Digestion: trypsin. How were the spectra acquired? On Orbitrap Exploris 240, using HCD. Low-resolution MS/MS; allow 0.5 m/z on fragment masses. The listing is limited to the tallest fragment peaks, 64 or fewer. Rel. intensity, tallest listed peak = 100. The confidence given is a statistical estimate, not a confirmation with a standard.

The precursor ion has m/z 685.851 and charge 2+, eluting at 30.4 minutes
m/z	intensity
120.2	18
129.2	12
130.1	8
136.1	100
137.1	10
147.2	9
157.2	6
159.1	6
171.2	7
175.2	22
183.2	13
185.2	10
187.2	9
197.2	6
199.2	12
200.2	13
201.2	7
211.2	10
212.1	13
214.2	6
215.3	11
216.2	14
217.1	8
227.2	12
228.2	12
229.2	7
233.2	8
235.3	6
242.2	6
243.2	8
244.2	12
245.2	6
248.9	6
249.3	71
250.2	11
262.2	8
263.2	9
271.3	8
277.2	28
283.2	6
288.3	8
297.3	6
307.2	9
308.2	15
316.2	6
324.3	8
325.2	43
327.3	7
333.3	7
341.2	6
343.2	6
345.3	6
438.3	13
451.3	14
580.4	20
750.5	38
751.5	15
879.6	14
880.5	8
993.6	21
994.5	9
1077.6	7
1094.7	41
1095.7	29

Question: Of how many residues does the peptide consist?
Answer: A total of 11 residues.

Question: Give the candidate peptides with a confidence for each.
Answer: YLTNEGIEYLR
Estimated probability: 0.99

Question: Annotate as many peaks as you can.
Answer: 175.2 is y1; 288.3 is y2; 451.3 is y3; 580.4 is y4; 750.5 is y6; 879.6 is y7; 993.6 is y8; 1094.7 is y9; 277.2 is b2; 157.2 is y1-H2O; 271.3 is y2-NH3; 1077.6 is y9-NH3; 249.3 is a2; 751.5 is y6+i; 880.5 is y7+i; 994.5 is y8+i; 1095.7 is y9+i